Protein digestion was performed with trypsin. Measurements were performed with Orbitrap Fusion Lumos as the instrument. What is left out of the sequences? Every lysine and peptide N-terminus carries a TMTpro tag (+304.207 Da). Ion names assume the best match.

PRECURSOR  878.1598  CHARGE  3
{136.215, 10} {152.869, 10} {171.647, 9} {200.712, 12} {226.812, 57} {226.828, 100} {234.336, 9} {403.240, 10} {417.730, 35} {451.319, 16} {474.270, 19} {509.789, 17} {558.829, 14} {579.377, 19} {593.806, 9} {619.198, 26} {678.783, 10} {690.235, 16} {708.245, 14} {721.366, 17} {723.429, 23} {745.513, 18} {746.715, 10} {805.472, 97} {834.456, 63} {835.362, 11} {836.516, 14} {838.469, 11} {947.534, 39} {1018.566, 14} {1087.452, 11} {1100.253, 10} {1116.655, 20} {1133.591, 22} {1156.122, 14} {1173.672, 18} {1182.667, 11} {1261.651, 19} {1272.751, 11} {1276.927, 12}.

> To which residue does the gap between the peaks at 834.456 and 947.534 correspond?
The step is 113.078; leucine or isoleucine (L/I) has residue mass 113.084 and matches it.

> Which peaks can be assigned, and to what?
y1 +K at 451.319; y2 +Q at 579.377; y4 +PE at 805.472; y4++ at 403.240; y7 +PLT at 1116.655; y7++ at 558.829; y8 +G at 1173.672; y9 +V at 1272.751; b4 at 721.366; b5 +L at 834.456; b6 +L at 947.534; b7 +A at 1018.566; b8 +D at 1133.591; b9 +Q at 1261.651

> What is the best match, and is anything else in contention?
  EGTELLADQVVGPLTPEQK: 99%

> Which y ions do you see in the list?
y1, y2, y4, y7, y8 and y9.

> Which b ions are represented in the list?
b4, b5, b6, b7, b8 and b9.

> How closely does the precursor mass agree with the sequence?
theoretical_mz=878.1612; error=-1.5 ppm.